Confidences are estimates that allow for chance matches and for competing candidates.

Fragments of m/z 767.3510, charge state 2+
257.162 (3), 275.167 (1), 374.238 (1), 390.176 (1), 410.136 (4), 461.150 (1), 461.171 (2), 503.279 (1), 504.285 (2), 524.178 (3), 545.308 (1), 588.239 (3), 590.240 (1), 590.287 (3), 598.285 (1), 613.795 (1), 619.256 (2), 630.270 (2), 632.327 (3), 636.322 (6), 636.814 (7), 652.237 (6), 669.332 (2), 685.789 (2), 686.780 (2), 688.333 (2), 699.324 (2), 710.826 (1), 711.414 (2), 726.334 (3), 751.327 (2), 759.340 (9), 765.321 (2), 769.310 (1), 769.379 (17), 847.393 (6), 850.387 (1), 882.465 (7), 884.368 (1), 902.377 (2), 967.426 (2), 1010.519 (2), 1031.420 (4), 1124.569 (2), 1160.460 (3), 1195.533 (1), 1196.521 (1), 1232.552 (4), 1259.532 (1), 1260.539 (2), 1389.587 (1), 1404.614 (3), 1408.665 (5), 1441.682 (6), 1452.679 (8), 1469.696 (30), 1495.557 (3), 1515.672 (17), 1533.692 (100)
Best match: M[Oxidation]DFNQIHEEVQK
Certainty: 0.99
Competing matches: none
Mods: oxidation on M1
Elemental formula: C65H100N18O23S
Theoretical neutral mass: 1532.6929 Da
Precursor error: -3.6 ppm
Matched intensity: 57%
Bond coverage: 9 of 11
Observed mass: 1532.687 Da
What each peak is: y2 at 275.167 | y3 at 374.238 | int(FNQ) at 390.176 | b3 at 410.136 | y4 at 503.279 | b4 at 524.178 | b5-64 at 588.239 | b10^2+ at 630.270 | y5 at 632.327 | y10^2+ at 636.322 | b5 at 652.237 | b11-17^2+ at 685.789 | b6 at 765.321 | y6 at 769.379 | y7 at 882.465 | b7-18 at 884.368 | b7 at 902.377 | b8-64 at 967.426 | y8 at 1010.519 | b8 at 1031.420 | y9 at 1124.569 | b9 at 1160.460 | b10-64 at 1195.533 | b10 at 1259.532 | b10 isotope at 1260.539 | p at 1533.692

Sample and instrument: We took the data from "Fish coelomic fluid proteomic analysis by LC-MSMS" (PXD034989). Digestion protease: trypsin. MS used: timsTOF Pro.